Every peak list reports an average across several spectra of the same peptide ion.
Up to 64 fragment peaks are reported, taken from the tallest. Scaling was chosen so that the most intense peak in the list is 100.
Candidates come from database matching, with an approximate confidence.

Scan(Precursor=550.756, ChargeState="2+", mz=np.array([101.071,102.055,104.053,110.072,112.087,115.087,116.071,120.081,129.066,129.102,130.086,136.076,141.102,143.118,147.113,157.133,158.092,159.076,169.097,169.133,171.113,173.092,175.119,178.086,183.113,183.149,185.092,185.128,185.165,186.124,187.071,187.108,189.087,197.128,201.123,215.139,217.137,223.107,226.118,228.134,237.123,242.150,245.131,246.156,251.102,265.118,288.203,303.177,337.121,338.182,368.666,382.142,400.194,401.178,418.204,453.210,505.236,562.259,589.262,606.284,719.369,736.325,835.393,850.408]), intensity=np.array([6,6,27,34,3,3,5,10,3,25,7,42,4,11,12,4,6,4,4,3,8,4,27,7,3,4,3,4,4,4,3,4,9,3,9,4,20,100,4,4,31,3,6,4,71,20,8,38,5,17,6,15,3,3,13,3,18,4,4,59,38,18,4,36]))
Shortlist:
1) SYMITSN(deam)GAR | 0.99
Modifications: deamidation on N7
Chemical formula: C45H73N13O17S
Monoisotopic mass: 1099.4968 Da
Share of listed intensity explained: 64%
Cleavages seen: 8 of 9
Protein's organism: Escherichia coli
What each peak is:
- 101.071: internal-GA-CO
- 104.053: imm(M)
- 112.087: imm(R-NH3)
- 129.066: internal-GA
- 136.076: imm(Y)
- 158.092: y1-NH3
- 175.119: y1
- 189.087: internal-TS
- 197.128: internal-IT-H2O
- 215.139: internal-IT
- 217.137: internal-MI-CO
- 223.107: a2
- 245.131: internal-MI
- 246.156: y2
- 251.102: b2
- 303.177: y3
- 382.142: b3
- 400.194: y4-H2O
- 401.178: y4-NH3
- 418.204: y4
- 505.236: y5
- 589.262: y6-NH3
- 606.284: y6
- 719.369: y7
- 850.408: y8

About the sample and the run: Sample species: Escherichia coli. The method of fragmentation was HCD.